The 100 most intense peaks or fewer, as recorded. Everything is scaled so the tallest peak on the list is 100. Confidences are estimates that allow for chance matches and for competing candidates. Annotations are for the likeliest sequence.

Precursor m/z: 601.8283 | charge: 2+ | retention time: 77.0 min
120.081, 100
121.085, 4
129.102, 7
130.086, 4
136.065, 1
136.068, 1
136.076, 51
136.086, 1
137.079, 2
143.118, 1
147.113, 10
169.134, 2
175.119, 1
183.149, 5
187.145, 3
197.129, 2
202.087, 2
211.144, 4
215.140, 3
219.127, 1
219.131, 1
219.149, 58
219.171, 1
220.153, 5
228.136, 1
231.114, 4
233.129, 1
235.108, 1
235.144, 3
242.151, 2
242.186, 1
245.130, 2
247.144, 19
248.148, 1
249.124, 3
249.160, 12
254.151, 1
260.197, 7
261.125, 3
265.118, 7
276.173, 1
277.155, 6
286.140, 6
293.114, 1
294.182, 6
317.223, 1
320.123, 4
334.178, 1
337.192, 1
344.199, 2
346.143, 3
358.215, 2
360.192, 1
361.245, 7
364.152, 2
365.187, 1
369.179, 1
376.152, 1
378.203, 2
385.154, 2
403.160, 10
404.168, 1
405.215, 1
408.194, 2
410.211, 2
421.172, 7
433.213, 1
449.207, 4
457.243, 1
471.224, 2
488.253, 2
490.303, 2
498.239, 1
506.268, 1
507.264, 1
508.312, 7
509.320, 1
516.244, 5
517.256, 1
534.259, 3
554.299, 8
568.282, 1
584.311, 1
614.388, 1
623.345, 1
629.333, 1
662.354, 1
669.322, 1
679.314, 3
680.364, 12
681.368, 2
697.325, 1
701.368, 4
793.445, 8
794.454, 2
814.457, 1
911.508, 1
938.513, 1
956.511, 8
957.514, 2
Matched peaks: 147.113 y1 +K, 260.197 y2 +I, 361.245 y3 +T, 508.312 y4 +F, 623.345 y5 +D, 680.364 y6 +G, 793.445 y7 +L, 956.511 y8 +Y, 247.144 b2 +FV, 410.211 b3 +Y, 129.102 y1-H2O, 130.086 y1-NH3, 242.186 y2-H2O, 490.303 y4-H2O, 662.354 y6-H2O, 219.149 a2, 187.145 int(TI-CO), 197.129 int(TI-H2O), 215.140 int(TI), 231.114 int(FT-H2O), 249.124 int(FT), 249.160 int(YL-CO), 277.155 int(YL), 286.140 int(LGD), 320.123 int(GDF), 334.178 int(YLG), 346.143 int(DFT-H2O), 364.152 int(DFT), 421.172 int(GDFT), 449.207 int(YLGD), 120.081 imm. F, 136.076 imm. Y, 121.085 imm. F 13C, 137.079 imm. Y 13C, 220.153 a2 13C, 248.148 b2 13C, 509.320 y4 13C, 681.368 y6 13C, 794.454 y7 13C, 957.514 y8 13C
Peptide matches: {"FVYLGDFTIK": "99%"}
Chemical formula: C60H87N11O15; Monoisotopic mass: 1201.6383 Da; Precursor error: +3.1 ppm; Share of listed intensity explained: 77%; Bond coverage: 8 of 9; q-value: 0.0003; From protein: Lipoprotein (TDE_0325, Q73QW8); Position in protein: 147-156; Species: Treponema denticola; Residues whose order the peaks leave open: F1-V2

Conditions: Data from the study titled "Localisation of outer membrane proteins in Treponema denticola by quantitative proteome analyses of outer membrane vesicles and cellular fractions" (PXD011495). In terms of species, the sample is from Treponema denticola ATCC 35405. Recorded for this sample: strain: ATCC 35405. Enzyme used for proteolysis: trypsin. These are HCD spectra acquired on Q Exactive.